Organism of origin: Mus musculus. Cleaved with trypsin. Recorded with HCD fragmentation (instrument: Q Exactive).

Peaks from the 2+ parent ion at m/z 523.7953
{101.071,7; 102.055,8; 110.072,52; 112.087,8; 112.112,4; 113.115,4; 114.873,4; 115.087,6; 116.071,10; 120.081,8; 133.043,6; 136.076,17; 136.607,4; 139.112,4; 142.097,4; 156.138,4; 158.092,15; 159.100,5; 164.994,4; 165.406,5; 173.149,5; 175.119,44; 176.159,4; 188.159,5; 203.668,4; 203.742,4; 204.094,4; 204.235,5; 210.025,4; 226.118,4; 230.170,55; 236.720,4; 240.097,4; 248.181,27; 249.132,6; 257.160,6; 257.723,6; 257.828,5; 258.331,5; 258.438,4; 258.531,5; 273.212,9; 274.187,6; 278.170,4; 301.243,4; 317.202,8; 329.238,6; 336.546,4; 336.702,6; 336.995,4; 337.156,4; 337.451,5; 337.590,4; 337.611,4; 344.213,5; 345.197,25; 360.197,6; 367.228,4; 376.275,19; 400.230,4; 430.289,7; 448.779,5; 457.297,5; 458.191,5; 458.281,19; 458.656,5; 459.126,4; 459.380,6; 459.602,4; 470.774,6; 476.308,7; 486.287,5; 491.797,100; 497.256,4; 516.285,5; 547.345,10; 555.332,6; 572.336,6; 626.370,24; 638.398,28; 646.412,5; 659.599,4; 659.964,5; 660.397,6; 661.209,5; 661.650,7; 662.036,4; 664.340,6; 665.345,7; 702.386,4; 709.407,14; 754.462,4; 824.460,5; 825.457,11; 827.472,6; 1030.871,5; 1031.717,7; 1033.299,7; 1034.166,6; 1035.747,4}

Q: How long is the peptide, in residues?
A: The peptide is 7 residues long.

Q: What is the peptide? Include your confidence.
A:
1. (+229.16)-DLPAM(+15.99)VR (prob. 0.99)

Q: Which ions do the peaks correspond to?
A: 112.087 [imm R-NH3], 158.092 [y_1-NH3+], 175.119 [y_1+], 230.170 [whole tag], 257.160 [y_2-NH3+], 274.187 [y_2+], 317.202 [a_1+], 345.197 [b_1+], 430.289 [a_2+], 458.281 [b_2+], 491.797 [parent-CH4SO++], 555.332 [b_3+], 626.370 [b_4+], 638.398 [y_6-CH4SO+], 709.407 [b_5-CH4SO+]

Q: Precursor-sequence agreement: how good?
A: Calculated m/z 523.7969 implies an error of -3.1 ppm.